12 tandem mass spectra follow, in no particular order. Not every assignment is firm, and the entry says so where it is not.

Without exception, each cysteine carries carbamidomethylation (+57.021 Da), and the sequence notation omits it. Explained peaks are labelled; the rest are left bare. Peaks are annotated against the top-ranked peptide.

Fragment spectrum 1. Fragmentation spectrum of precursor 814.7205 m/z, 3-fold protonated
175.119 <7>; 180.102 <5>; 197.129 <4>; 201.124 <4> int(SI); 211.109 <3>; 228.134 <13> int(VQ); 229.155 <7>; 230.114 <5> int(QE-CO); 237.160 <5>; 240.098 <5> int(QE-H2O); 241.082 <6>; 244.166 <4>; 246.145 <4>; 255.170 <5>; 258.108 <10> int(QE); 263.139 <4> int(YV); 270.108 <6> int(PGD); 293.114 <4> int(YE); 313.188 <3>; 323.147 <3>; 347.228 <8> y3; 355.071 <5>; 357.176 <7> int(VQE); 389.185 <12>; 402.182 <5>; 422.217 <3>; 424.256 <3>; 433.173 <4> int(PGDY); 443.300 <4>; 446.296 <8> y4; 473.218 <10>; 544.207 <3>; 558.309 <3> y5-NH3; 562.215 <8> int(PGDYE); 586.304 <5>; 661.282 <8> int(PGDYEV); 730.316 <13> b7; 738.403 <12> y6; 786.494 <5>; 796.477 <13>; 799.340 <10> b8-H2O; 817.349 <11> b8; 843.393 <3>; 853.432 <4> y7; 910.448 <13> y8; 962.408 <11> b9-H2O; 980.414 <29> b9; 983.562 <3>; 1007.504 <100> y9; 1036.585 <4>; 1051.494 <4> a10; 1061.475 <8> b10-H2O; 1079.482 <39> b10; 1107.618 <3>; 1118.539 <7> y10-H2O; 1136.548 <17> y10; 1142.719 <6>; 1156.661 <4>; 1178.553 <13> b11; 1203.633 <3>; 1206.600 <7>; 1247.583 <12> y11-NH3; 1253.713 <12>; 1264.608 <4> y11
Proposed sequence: [Delta:H(2)C(2)]-KDGSCGVSYVVQEPGDYEVSIK, 75%; none of these, 25%
Precursor neutral mass: 2441.140 Da

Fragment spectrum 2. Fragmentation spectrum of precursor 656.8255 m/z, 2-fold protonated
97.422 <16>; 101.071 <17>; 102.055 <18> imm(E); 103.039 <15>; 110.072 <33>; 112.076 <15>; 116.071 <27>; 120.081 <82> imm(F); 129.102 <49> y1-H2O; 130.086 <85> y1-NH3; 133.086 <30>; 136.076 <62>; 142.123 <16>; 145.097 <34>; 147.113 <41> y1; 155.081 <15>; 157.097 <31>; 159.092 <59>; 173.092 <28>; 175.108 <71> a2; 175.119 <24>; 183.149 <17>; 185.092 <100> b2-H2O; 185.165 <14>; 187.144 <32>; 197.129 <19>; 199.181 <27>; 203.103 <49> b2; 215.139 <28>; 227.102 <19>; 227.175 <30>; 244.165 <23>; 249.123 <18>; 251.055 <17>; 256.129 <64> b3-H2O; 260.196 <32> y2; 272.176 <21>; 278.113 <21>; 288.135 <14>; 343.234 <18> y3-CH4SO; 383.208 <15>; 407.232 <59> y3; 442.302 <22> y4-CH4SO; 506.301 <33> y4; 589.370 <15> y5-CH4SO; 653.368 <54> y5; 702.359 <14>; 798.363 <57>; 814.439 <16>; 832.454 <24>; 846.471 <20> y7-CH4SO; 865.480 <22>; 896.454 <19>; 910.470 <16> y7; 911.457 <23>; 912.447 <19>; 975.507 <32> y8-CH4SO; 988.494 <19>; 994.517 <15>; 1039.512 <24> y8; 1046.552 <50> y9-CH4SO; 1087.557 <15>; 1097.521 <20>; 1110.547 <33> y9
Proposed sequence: TTAENE[Methyl]FVM[Oxidation]LK, 45%; TTAE[Methyl]NEFVM[Oxidation]LK, 45%
Positional isomers that this scan does not fully resolve.
Precursor neutral mass: 1311.636 Da

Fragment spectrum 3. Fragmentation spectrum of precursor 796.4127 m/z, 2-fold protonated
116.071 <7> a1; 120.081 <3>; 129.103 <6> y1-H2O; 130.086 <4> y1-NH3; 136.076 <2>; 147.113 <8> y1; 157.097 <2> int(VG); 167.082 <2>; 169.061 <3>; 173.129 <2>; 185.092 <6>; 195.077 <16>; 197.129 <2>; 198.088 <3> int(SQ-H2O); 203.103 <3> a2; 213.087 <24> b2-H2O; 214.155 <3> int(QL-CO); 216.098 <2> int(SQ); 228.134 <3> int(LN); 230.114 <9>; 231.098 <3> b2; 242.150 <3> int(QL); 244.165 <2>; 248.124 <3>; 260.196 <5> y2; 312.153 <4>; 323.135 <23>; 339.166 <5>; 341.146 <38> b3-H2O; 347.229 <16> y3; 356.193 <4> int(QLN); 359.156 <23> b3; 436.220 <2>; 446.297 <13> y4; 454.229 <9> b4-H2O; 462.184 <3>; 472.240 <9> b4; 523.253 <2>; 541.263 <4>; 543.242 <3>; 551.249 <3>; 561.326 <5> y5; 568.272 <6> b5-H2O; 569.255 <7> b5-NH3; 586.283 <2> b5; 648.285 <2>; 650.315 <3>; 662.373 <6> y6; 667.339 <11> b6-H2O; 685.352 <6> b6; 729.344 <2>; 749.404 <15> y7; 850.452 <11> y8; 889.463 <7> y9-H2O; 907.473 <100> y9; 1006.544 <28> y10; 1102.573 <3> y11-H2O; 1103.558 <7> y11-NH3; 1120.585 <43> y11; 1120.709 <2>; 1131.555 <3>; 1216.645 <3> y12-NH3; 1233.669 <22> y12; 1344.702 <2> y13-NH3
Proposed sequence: [Acetyl]-TSQLNVGTSTDVSLK, 40%; none of these, 60%
Precursor neutral mass: 1590.811 Da

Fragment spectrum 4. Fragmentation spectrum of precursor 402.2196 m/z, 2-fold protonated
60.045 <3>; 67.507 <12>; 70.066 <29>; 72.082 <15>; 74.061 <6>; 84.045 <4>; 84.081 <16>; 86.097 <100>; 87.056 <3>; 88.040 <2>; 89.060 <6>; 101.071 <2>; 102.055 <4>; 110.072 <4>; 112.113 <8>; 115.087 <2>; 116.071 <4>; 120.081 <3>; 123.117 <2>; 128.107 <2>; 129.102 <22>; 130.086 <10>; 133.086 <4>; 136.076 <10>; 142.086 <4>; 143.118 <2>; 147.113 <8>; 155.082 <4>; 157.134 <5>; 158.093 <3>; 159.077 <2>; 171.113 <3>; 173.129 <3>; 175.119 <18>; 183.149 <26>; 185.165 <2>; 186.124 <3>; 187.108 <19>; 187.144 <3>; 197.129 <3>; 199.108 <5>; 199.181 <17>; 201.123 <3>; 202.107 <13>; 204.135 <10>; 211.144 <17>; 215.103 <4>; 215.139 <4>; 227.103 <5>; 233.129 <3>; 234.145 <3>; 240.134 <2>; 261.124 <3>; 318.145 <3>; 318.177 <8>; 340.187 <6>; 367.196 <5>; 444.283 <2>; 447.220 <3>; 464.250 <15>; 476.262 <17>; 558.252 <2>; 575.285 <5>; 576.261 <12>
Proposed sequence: no reliable match
Precursor neutral mass: 802.425 Da

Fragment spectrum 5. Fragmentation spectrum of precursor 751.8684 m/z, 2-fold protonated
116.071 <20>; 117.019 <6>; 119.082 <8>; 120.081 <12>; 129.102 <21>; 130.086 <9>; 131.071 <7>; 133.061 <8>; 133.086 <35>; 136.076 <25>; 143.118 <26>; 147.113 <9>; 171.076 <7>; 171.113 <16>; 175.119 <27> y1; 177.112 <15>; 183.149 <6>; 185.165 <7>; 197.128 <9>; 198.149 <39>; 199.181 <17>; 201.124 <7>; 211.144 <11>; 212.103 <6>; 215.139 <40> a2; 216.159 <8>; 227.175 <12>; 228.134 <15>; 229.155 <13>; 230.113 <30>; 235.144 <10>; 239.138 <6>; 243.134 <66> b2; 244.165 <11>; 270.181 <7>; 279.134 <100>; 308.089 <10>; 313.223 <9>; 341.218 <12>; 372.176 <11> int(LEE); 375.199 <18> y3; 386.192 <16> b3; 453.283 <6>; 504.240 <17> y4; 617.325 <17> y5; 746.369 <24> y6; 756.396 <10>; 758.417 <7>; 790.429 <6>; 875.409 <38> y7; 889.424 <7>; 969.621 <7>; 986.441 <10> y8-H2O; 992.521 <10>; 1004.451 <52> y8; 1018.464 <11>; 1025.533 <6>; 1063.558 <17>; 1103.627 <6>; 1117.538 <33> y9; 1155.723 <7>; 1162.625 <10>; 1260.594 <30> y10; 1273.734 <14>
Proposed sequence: IEE[Methyl]LEEEIEAER, 45%; IEE[Methyl]LEEELEAER, 45%
These differ only by I and L, which have the same mass.
Precursor neutral mass: 1501.722 Da

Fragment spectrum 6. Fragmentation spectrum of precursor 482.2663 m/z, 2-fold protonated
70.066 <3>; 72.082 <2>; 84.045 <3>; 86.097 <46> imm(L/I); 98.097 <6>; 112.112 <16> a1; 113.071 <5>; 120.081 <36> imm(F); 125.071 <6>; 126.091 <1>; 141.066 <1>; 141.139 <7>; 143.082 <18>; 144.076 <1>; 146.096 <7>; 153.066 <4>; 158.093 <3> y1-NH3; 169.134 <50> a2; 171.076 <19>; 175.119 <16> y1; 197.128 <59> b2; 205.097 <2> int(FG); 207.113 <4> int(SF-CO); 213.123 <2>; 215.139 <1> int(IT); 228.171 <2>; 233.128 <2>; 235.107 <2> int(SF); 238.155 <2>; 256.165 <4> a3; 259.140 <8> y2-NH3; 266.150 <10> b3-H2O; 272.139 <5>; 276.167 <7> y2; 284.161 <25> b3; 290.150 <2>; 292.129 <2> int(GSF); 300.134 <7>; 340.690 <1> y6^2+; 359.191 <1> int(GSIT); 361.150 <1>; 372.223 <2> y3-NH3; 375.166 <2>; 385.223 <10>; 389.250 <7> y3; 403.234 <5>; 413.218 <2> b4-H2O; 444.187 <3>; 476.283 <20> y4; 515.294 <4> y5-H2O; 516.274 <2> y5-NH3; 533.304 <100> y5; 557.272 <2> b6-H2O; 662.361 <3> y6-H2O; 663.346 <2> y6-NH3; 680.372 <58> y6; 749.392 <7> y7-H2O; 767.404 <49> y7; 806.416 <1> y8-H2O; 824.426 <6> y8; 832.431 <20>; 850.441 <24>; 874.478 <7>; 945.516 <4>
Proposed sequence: [Delta:H(2)C(2)]-LGSFGSITR, 85%; none of these, 15%
Modifications: an acetaldehyde adduct on the N-terminus; Mass error: -0.5 ppm; Precursor neutral mass: 962.518 Da

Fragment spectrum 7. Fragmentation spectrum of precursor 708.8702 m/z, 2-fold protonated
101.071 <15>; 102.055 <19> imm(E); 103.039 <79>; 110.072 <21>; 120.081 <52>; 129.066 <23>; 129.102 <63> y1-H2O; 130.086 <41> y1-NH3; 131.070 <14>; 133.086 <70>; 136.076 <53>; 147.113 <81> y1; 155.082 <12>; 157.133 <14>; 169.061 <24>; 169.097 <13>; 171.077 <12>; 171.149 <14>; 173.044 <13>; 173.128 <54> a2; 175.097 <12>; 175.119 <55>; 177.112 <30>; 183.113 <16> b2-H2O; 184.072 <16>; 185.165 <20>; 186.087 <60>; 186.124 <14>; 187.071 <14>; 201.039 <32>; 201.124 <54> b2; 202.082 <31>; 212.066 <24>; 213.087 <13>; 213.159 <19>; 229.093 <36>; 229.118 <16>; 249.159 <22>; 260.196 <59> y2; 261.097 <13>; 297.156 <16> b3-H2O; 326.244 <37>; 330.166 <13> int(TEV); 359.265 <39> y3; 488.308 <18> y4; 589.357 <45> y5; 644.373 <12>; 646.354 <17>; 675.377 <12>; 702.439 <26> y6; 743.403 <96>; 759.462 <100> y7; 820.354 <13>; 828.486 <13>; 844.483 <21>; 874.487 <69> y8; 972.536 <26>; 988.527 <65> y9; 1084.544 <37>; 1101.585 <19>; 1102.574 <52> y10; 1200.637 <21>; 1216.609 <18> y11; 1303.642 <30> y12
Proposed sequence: ISNNNN[Deamidated]GLTEVLK, 99%
Modifications: deamidation on N6; Mass error: +0.2 ppm; Precursor neutral mass: 1415.726 Da

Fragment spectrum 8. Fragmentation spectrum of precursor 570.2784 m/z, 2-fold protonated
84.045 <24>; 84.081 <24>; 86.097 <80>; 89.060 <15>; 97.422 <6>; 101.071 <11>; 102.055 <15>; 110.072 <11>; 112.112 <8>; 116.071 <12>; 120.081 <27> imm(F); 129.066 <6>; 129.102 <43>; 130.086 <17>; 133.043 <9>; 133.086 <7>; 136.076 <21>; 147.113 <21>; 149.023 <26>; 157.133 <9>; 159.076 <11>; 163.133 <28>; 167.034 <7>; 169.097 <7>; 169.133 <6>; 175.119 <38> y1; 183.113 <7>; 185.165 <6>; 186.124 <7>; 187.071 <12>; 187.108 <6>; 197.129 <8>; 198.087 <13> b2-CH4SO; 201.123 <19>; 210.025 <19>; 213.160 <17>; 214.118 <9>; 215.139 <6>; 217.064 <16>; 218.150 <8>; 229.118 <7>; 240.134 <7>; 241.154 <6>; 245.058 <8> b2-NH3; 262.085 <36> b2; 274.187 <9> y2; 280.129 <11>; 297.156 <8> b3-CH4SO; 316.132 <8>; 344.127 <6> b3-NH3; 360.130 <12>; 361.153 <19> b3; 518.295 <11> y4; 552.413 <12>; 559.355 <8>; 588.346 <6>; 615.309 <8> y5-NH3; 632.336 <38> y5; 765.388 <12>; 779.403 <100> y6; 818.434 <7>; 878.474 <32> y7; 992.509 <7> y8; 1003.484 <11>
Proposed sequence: M[Oxidation]NVFNTE[Methyl]VR, 85%; none of these, 15%
Modifications: oxidation on M1 and methylation on E7; Mass error: -1.6 ppm; Precursor neutral mass: 1138.542 Da

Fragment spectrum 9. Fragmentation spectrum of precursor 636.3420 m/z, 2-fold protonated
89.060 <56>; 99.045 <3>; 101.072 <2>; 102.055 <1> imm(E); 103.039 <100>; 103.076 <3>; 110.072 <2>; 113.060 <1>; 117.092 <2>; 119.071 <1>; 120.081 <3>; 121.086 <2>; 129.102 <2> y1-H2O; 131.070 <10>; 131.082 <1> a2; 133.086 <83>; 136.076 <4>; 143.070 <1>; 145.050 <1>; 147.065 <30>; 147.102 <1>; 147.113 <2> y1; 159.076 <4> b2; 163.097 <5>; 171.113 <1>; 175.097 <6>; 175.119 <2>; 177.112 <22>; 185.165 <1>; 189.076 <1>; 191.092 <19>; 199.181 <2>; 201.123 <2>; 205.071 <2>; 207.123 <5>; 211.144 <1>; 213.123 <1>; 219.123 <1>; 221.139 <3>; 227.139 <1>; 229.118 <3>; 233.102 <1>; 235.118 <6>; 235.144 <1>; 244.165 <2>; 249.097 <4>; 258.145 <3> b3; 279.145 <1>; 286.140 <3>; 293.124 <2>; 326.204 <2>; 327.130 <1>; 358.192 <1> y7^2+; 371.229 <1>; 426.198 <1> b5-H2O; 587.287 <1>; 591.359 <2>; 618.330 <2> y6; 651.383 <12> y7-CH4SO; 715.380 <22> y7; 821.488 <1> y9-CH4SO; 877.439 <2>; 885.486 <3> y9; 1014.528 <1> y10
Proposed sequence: SAVEGLPPLGGM[Oxidation]K, 30%; none of these, 70%
Precursor neutral mass: 1270.669 Da

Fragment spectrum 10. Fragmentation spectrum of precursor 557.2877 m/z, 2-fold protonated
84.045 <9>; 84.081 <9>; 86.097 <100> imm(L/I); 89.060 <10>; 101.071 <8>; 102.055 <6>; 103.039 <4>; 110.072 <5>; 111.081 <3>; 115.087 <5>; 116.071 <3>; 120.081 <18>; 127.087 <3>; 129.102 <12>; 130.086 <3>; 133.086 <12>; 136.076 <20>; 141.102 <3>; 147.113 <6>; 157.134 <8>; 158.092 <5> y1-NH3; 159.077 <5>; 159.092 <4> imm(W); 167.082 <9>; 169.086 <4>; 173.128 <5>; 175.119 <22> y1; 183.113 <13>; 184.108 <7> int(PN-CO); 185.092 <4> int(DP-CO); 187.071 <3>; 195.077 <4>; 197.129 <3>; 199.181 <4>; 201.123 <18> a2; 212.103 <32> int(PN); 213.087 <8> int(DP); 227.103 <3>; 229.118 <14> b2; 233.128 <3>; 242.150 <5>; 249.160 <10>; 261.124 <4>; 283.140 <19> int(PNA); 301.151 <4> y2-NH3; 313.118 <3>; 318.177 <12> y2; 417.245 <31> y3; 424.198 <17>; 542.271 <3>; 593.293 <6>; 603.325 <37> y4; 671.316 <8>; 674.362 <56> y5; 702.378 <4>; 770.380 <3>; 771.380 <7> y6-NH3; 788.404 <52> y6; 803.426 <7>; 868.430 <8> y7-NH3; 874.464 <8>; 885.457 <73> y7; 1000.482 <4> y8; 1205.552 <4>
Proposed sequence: IDPNAWVE[Methyl]R, 90%
Modifications: methylation on E8; Mass error: -0.5 ppm; Precursor neutral mass: 1112.561 Da

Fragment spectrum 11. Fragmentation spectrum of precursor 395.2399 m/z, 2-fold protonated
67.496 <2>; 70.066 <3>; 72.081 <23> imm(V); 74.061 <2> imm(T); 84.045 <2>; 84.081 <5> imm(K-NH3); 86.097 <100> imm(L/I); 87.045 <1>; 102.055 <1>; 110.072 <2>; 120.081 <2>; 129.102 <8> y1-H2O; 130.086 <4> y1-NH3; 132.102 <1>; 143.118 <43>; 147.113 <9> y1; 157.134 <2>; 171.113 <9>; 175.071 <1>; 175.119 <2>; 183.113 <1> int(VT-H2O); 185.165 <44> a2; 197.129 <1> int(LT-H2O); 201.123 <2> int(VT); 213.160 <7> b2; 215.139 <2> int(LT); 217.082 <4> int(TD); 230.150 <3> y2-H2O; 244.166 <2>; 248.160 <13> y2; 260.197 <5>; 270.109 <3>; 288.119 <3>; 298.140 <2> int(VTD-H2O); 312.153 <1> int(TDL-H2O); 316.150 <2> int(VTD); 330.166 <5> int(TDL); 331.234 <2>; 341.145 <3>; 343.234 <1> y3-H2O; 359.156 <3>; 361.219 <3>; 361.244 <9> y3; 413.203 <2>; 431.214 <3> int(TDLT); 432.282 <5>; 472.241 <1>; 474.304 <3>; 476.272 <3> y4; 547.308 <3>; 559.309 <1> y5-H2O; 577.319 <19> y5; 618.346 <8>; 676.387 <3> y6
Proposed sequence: LVTDLTK, 90%
Modifications: none; Mass error: +1.1 ppm; Precursor neutral mass: 788.465 Da

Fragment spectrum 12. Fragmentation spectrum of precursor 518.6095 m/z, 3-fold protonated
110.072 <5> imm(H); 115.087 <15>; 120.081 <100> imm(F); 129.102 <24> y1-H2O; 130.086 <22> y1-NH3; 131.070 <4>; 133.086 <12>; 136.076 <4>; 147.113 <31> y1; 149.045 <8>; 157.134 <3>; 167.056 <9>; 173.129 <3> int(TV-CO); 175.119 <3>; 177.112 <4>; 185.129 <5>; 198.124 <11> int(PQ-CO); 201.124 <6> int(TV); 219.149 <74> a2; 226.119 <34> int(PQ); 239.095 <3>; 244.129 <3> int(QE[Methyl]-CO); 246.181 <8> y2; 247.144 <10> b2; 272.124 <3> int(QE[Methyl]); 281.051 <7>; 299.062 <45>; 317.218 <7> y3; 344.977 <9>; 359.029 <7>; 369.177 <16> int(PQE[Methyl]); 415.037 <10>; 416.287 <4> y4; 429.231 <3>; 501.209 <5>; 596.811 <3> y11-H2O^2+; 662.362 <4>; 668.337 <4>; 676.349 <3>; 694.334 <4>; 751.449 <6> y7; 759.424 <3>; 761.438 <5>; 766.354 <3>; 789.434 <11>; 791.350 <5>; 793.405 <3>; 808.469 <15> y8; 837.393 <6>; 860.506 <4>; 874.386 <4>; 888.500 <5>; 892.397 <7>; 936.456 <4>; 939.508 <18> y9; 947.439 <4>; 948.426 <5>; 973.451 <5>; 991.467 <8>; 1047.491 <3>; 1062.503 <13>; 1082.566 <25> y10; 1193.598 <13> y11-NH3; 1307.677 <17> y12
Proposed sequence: FVPQE[Methyl]MGPHTVAVK, 90%
Modifications: methylation on E5; Mass error: -0.3 ppm; Precursor neutral mass: 1552.807 Da

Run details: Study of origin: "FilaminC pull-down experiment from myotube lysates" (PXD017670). Species in the dataset: Homo sapiens and Mus musculus. Pull-down study testing whether FILIP1 and other myotube proteins bind differently to two filamin C (FLNc) fragments. His-tagged FLNc domains 1-3 and domains 18-21 on Ni-NTA beads were used as bait in lysates of differentiated mouse C2 myotubes, with empty beads as control; one gel band per lane was analysed. Digestion: trypsin. Instrument | Q Exactive. These are deconvoluted peaks, so an ion of higher charge, the precursor included, can appear at its 1+ m/z.